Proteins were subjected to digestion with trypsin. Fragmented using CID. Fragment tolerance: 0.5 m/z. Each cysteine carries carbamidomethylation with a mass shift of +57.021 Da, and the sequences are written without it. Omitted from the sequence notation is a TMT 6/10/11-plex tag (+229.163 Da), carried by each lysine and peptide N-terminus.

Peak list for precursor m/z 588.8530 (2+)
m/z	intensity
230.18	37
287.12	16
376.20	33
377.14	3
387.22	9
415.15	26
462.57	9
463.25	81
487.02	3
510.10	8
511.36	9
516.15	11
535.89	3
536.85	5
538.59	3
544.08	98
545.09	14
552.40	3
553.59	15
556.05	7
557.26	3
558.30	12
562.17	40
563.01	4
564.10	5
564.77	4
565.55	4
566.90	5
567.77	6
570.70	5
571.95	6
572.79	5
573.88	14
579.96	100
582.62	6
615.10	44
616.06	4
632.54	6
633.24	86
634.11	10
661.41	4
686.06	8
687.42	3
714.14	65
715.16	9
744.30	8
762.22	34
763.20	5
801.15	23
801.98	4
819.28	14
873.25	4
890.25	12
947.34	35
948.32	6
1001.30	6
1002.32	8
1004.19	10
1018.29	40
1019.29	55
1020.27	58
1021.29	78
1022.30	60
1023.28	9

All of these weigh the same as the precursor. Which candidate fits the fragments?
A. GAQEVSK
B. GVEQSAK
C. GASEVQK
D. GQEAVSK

GQEAVSK (D).

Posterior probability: 0.99
Peaks accounted for:
579.96: p-H2O^2
544.08: b3
633.24: y4
463.25: y2
714.14: b5
615.10: b4
562.17: y3
762.22: y5
376.20: y1
415.15: b2
801.15: b6
287.12: b1
545.09: b3 13C
890.25: y6
516.15: a3
634.11: y4 13C
387.22: a2
715.16: b5 13C
744.30: y5-H2O
763.20: y5 13C
563.01: y3 13C
873.25: y6-NH3
801.98: b6 13C
616.06: b4 13C
377.14: y1 13C